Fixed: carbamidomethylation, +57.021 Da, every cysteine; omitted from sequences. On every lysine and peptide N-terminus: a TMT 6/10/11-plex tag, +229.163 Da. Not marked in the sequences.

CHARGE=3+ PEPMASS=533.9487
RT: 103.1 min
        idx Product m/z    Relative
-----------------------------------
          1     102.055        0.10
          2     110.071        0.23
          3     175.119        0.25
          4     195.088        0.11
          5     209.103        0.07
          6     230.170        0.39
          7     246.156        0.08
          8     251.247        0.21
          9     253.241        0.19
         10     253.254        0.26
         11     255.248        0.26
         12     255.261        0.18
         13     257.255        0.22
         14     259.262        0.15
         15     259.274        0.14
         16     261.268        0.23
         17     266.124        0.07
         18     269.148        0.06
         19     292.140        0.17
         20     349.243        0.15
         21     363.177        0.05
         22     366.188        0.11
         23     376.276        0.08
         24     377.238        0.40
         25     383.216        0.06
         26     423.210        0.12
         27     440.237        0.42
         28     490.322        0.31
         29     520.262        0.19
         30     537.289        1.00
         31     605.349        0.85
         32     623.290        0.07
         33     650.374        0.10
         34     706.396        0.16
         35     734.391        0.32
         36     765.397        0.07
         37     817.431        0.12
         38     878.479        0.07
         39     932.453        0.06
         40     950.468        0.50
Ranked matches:
#1 FLDETDLPGHAR (confidence 0.99)
Theoretical neutral mass: 1598.8256 Da
Precursor mass error: -0.8 ppm
Cleavages seen: 11 of 11
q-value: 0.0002
Measured neutral mass: 1598.824 Da
Order not fixed by the main ion series: none
Explained peaks:
ion	m/z
y1	175.119
y2	246.156
y3	383.216
y4	440.237
y5	537.289
y5 2+	269.148
y6	650.374
y7	765.397
b1	377.238
b2	490.322
b3	605.349
b4	734.391
b6	950.468
y3-NH3	366.188
y4-NH3	423.210
y5-NH3	520.262
b5-H2O	817.431
b6-H2O	932.453
a1	349.243
a4	706.396
internal-GH	195.088
internal-HA	209.103
internal-GHA	266.124
internal-PGH	292.140
internal-PGHA	363.177
imm(E)	102.055
imm(H)	110.071
tag ion	230.170

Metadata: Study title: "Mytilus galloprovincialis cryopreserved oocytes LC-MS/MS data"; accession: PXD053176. The sample is from Mytilus galloprovincialis. The proteins had been digested by trypsin. The instrument in this experiment was LTQ Orbitrap Elite.